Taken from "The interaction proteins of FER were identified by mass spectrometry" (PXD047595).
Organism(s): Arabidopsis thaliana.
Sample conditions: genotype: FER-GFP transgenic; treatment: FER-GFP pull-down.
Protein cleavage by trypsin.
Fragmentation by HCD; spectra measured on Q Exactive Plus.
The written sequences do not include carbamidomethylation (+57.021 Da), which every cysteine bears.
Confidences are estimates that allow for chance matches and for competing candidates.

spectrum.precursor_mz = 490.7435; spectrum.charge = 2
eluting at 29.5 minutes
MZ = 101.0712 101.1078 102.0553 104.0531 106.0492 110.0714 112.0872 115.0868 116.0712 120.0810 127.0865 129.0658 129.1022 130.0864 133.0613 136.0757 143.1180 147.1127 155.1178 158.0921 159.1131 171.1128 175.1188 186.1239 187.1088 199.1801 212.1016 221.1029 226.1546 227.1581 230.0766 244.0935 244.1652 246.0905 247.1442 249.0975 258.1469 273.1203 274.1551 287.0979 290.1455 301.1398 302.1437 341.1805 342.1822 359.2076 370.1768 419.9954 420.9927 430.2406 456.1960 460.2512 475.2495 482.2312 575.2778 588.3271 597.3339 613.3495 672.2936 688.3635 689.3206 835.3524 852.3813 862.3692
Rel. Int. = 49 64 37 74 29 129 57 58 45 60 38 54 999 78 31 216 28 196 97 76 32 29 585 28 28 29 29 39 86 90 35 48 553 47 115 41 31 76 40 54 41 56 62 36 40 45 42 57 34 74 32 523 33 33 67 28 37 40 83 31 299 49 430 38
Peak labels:
* 175.12 = y1
* 460.25 = y4
* 852.38 = y7
* 689.32 = y6
* 136.08 = immonium Y
* 672.29 = y6-NH3
* 273.12 = y2-NH3
* 158.09 = y1-NH3
* 575.28 = y5
* 101.11 = a1
* 112.09 = immonium R-NH3
* 287.10 = internal NDG
* 835.35 = y7-NH3
* 290.15 = y2
* 274.16 = b2-H2O
* 482.23 = prec-NH3^2
Likeliest peptide: KYNDGLDR (0.99)
Mods: none
Chemical formula: C41H65N13O15
Calculated mass: 979.4723 Da
Precursor error: +0.1 ppm
Explained intensity: 41%
Bond coverage: 6 of 7
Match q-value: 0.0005
Peptide ends: one end was not made by the enzyme